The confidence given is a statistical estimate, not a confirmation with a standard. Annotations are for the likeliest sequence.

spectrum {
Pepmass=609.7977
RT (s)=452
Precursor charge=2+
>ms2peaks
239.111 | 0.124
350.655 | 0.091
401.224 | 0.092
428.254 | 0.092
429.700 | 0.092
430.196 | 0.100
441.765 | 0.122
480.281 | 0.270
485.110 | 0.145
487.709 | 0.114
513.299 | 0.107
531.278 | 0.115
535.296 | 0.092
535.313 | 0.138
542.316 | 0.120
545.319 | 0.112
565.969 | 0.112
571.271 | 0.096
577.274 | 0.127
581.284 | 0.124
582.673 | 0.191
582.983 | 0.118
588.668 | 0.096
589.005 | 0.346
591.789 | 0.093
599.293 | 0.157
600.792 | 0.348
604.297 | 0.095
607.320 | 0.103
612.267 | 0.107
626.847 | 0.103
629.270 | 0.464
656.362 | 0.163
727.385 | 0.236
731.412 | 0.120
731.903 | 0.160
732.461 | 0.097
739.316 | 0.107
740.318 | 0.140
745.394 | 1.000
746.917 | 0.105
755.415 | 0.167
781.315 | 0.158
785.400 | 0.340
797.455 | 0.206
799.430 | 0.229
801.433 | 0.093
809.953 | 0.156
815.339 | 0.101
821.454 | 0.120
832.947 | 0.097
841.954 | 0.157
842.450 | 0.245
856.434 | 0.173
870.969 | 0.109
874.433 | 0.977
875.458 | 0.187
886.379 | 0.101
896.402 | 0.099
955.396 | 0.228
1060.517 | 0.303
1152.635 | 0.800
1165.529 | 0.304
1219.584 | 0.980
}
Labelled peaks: y4 at 480.281, y6 +HQ at 745.394, y7 +E at 874.433, y8 +W at 1060.517, y9^2 +T at 581.284, b6 at 739.316, b7 +F at 886.379, y6-H2O at 727.385, y7-H2O at 856.434, b8-H2O at 955.396, prec-H2O^2 at 600.792
Proposed peptides:
1. GTWEHQFSVK - 99%
Modified residues: none | Molecular formula: C56H79N15O16 | Theoretical neutral mass: 1217.5829 Da | Precursor error: -1.7 ppm | Intensity explained: 30% | Bond coverage: 6 of 9 | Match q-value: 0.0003 | Neutral mass: 1217.581 Da

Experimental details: Proteolytic enzyme: trypsin.